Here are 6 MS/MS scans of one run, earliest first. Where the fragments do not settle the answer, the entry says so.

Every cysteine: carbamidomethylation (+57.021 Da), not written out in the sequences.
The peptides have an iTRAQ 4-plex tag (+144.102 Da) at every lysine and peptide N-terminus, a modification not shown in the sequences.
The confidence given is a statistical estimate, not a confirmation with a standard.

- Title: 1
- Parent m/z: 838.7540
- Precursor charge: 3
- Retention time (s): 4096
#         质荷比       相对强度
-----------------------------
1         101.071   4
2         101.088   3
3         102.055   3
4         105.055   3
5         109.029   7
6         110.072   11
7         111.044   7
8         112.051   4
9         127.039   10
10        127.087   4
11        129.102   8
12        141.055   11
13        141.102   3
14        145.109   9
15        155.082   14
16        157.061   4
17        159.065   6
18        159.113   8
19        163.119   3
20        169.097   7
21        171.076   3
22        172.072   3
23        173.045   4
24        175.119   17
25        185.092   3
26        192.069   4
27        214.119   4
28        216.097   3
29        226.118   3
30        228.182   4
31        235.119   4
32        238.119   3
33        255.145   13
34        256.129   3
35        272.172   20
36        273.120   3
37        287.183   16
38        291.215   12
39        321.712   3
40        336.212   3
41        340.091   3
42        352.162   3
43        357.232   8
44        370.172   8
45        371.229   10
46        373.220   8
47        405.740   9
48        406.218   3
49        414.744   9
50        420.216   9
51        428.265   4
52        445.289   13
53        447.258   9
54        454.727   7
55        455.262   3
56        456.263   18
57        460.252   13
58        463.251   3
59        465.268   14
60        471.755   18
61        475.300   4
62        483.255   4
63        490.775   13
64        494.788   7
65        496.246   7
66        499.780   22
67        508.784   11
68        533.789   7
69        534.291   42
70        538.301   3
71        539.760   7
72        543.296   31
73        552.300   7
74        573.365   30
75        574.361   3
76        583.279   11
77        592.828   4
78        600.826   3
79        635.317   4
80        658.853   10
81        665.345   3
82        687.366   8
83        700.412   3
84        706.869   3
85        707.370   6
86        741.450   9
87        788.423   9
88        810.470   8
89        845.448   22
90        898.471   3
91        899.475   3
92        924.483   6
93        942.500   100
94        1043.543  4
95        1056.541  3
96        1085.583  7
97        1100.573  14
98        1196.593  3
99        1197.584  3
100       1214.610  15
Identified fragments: 175.119 is y1, 272.172 is y2, 373.220 is y3, 460.252 is y4, 788.423 is y7, 845.448 is y8, 942.500 is y9, 471.755 is y9(2+), 1043.543 is y10, 1100.573 is y11, 1214.610 is y12, 420.216 is b5(2+), 255.145 is y2-NH3, 924.483 is y9-H2O, 1196.593 is y12-H2O, 1197.584 is y12-NH3, 573.365 is b3-H3PO4, 287.183 is b3-H3PO4(2+), 741.450 is b5-H3PO4, 371.229 is b5-H3PO4(2+), 414.744 is b6-H3PO4(2+), 454.727 is b6-H2O(2+), 465.268 is b7-H3PO4(2+), 508.784 is b8-H3PO4(2+), 552.300 is b9-H3PO4(2+), 658.853 is b11-H3PO4(2+), 687.366 is b12-H3PO4(2+), 127.087 is int. PG-CO, 141.102 is int. PA-CO, 155.082 is int. PG, 169.097 is int. PA, 172.072 is int. NG, 214.119 is int. VN, 216.097 is int. SQ, 238.119 is int. PAS-H2O, 256.129 is int. PAS, 273.120 is int. NGT, 370.172 is int. NGTP, 483.255 is int. PGSQL, 101.071 is immonium Q, 145.109 is tag ion
Match: SKS[Phospho]PASTSSVNGTPGSQLSTPR 80%; or S[Phospho]KSPASTSSVNGTPGSQLSTPR 15%
Too few site-determining ions to place the modification firmly.

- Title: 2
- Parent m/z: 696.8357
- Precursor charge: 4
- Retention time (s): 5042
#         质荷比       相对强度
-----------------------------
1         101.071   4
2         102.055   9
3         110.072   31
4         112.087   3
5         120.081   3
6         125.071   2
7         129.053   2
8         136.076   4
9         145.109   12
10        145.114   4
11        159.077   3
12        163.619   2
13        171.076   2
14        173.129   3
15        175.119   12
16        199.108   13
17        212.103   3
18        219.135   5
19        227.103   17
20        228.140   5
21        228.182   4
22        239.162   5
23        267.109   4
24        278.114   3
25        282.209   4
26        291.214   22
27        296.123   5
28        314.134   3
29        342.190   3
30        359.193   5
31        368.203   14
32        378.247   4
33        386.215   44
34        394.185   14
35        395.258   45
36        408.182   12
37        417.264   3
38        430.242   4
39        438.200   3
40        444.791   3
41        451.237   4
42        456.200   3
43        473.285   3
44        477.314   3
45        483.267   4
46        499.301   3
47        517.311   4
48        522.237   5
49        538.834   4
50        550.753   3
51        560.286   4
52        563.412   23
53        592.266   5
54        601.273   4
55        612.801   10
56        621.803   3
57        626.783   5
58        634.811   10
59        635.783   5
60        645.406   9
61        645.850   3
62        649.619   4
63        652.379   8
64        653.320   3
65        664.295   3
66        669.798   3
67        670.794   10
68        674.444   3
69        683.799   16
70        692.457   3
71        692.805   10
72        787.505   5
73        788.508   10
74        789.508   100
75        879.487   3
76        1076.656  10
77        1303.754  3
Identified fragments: 291.214 is y1, 563.412 is y2, 282.209 is y2(2+), 692.457 is y3, 789.508 is y4, 395.258 is y4(2+), 444.791 is y5(2+), 1076.656 is y7, 538.834 is y7(2+), 408.182 is b6(2+), 522.237 is b8(2+), 550.753 is b9(2+), 601.273 is b10(2+), 674.444 is y3-H2O, 386.215 is b3-H3PO4, 483.267 is b4-H3PO4, 359.193 is b6-H3PO4(2+), 592.266 is b10-H2O(2+), 635.783 is b11-H3PO4(2+), 692.805 is b12-H3PO4(2+), 456.200 is a3, 159.077 is int. GT, 199.108 is int. PE-CO, 212.103 is int. NP, 227.103 is int. PE, 296.123 is int. PES-H2O, 314.134 is int. PES, 499.301 is int. PEK, 560.286 is int. PPHLD, 102.055 is immonium E, 110.072 is immonium H, 145.109 is tag ion
Match: ATS[Phospho]PPHLDGTS[Phospho]NPESTVPEKK 45%; or ATS[Phospho]PPHLDGT[Phospho]SNPESTVPEKK 40%; or AT[Phospho]SPPHLDGTS[Phospho]NPESTVPEKK 5%; or AT[Phospho]SPPHLDGT[Phospho]SNPESTVPEKK 5%
Too few site-determining ions to place the modification firmly.

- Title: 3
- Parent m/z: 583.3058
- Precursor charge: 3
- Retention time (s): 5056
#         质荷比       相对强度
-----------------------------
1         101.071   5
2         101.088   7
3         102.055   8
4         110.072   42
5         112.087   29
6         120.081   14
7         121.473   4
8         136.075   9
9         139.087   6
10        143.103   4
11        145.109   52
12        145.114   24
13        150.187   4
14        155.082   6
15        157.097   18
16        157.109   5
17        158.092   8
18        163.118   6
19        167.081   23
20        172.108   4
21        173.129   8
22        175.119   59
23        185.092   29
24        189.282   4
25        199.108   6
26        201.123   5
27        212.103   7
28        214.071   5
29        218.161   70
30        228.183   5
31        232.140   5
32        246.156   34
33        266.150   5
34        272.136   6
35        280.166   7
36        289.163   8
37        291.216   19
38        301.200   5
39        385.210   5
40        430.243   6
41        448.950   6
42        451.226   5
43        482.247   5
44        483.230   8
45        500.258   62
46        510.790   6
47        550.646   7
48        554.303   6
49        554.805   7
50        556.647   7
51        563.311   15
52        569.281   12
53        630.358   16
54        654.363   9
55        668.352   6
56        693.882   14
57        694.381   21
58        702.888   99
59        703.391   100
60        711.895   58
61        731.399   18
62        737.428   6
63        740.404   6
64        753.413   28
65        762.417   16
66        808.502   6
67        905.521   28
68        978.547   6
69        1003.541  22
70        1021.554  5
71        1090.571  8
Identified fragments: 175.119 is y1, 289.163 is y2, 500.258 is y4, 246.156 is b1, 430.243 is b3, 630.358 is b5, 157.109 is y1-H2O, 158.092 is y1-NH3, 272.136 is y2-NH3, 482.247 is y4-H2O, 483.230 is y4-NH3, 569.281 is y5-H3PO4, 668.352 is y6-H3PO4, 510.790 is y9-H3PO4(2+), 554.303 is y10-H3PO4(2+), 654.363 is y12-H3PO4(2+), 702.888 is y13-H3PO4(2+), 218.161 is a1, 550.646 is precursor-H3PO4(3+), 385.210 is int. PSIS, 112.087 is immonium R-NH3, 145.109 is tag ion, 554.805 is y10-H3PO4(2+) 13C, 703.391 is y13-H3PO4(2+) 13C
Match: TPSISPVRVS[Phospho]PNNR 99%
Elemental formula: C68[13C]3H123N23[15N]O25P
Order taken from the database: P2-S3, I4-S5, P6-S10, P11-N12

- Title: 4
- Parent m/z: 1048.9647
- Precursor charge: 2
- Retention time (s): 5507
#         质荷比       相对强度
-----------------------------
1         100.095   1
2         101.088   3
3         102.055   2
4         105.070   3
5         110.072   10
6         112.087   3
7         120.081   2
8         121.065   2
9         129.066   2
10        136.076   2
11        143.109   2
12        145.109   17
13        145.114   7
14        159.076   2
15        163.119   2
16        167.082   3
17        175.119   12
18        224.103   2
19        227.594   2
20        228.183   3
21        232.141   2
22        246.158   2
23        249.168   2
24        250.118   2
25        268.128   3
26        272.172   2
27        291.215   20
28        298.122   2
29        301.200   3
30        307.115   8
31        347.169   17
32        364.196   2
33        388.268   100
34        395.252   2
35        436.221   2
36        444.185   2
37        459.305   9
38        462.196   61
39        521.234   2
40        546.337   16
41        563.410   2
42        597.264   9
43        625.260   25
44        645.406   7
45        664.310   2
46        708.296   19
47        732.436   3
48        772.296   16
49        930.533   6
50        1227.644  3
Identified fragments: 291.215 is y1, 388.268 is y2, 459.305 is y3, 546.337 is y4, 645.406 is y5, 732.436 is y6, 930.533 is y8, 232.141 is b1, 347.169 is b2, 462.196 is b3, 625.260 is b4, 772.296 is b5, 1227.644 is y11-H3PO4, 444.185 is b3-H2O, 708.296 is b5-CH4SO, 597.264 is a4, 159.076 is int. SA, 136.076 is immonium Y, 145.109 is tag ion
Match: SDDYM[Oxidation]PMS[Phospho]PTSVSAPK 99%
Elemental formula: C80[13C]6H138N19[15N]2O33PS2
Order taken from the database: P6-S8, P9-T10

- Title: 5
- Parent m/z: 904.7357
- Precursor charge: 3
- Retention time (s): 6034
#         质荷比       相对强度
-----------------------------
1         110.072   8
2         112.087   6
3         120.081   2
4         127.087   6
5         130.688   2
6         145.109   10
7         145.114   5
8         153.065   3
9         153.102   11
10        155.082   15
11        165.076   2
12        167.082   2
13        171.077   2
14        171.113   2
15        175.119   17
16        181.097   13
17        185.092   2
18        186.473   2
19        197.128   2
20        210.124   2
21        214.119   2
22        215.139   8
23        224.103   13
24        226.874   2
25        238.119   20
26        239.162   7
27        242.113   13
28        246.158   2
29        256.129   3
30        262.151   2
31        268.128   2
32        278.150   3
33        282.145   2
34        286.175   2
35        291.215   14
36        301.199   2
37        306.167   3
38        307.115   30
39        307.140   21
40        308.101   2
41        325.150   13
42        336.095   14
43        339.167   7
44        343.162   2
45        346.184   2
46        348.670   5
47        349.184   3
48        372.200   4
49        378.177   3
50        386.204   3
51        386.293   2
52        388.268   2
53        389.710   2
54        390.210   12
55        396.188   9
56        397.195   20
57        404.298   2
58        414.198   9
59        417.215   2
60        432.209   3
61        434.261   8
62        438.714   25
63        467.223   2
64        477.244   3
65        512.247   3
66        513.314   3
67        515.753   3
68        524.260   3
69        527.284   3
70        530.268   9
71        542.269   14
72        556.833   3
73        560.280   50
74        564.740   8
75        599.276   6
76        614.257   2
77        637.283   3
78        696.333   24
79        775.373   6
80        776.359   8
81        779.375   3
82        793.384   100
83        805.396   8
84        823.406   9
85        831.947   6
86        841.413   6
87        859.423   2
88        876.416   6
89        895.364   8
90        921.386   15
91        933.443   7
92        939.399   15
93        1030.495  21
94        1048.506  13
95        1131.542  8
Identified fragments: 175.119 is y1, 262.151 is y2, 349.184 is y3, 512.247 is y4, 599.276 is y5, 696.333 is y6, 348.670 is y6(2+), 793.384 is y7, 397.195 is y7(2+), 564.740 is y10(2+), 390.210 is b3, 477.244 is b4, 775.373 is y7-H2O, 776.359 is y7-NH3, 876.416 is y8-H3PO4, 438.714 is y8-H3PO4(2+), 933.443 is y9-H3PO4, 467.223 is y9-H3PO4(2+), 1030.495 is y10-H3PO4, 515.753 is y10-H3PO4(2+), 1131.542 is y11-H3PO4, 372.200 is b3-H2O, 560.280 is b5-H3PO4, 859.423 is b8-H3PO4, 939.399 is b8-H2O, 127.087 is int. PG-CO, 155.082 is int. PG, 167.082 is int. PS-H2O, 185.092 is int. PS, 197.128 is int. IT-H2O, 215.139 is int. IT, 224.103 is int. PGS-H2O, 238.119 is int. TPG-H2O, 242.113 is int. PGS, 256.129 is int. TPG, 282.145 is int. PPS, 286.175 is int. TAI, 336.095 is int. PGT[Phospho], 343.162 is int. TPGS, 414.198 is int. PGSTA, 527.284 is int. PGSTAI, 112.087 is immonium R-NH3, 145.109 is tag ion
Match: SGTST[Phospho]PTTPGSTAITPGT[Phospho]PPSYSSR 80%; or SGTSTPTT[Phospho]PGSTAITPGT[Phospho]PPSYSSR 5%
Too few site-determining ions to place the modification firmly.

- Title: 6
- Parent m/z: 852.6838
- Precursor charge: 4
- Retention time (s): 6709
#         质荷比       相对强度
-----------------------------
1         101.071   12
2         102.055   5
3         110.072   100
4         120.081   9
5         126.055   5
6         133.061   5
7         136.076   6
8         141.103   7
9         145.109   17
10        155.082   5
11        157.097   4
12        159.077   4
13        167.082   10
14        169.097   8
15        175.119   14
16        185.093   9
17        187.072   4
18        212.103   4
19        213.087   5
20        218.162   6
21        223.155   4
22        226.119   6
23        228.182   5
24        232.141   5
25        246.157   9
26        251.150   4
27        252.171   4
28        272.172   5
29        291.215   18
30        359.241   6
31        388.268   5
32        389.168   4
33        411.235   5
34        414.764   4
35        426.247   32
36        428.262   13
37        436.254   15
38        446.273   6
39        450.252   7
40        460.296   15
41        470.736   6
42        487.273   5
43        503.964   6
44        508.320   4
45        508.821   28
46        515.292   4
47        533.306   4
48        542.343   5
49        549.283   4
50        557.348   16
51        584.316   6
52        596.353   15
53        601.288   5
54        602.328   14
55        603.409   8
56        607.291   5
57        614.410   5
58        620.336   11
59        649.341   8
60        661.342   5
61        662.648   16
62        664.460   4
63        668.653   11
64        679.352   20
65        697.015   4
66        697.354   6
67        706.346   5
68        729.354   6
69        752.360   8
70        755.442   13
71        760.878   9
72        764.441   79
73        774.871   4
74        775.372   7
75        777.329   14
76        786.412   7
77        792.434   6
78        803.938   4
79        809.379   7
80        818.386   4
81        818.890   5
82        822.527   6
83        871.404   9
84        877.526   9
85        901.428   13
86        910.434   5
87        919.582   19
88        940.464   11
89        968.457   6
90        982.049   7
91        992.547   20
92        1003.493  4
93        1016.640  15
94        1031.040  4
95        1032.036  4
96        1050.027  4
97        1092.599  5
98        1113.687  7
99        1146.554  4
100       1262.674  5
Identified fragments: 291.215 is y1, 664.460 is y3, 822.527 is y5, 919.582 is y6, 460.296 is y6(2+), 1016.640 is y7, 508.821 is y7(2+), 1113.687 is y8, 557.348 is y8(2+), 246.157 is b1, 359.241 is b2, 446.273 is b3, 533.306 is b4, 620.336 is b5, 992.547 is y17-H3PO4(2+), 1092.599 is y19-H3PO4(2+), 428.262 is b3-H2O, 515.292 is b4-H2O, 602.328 is b5-H2O, 786.412 is b7-H3PO4, 218.162 is a1, 212.103 is int. PGG, 102.055 is immonium E, 120.081 is immonium F, 145.109 is tag ion
Match: TISSSPS[Phospho]IESLPGGREFTGS[Phospho]PPPSATKK 45%; or TISSS[Phospho]PSIESLPGGREFTGS[Phospho]PPPSATKK 20%; or TISSSPS[Phospho]IESLPGGREFT[Phospho]GSPPPSATKK 10%; or another sequence or form 25%
Too few site-determining ions to place the modification firmly.

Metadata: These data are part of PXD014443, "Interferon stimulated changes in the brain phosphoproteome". Derived from Mus musculus. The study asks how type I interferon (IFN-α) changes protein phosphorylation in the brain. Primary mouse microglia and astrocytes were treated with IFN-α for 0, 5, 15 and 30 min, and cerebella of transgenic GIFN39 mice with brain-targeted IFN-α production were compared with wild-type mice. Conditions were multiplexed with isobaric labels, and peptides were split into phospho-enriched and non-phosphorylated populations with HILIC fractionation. Urea/thiourea lysis, reduction/alkylation, trypsin digestion, 4-plex iTRAQ labelling, phosphopeptide enrichment into single, multi and non-phosphorylated pools, offline HILIC fractionation (10 fractions), DDA on Q Exactive Plus. The sample: material: primary astrocytes; extract: singly phosphorylated peptides; fraction: 2. Proteins were proteolysed with trypsin.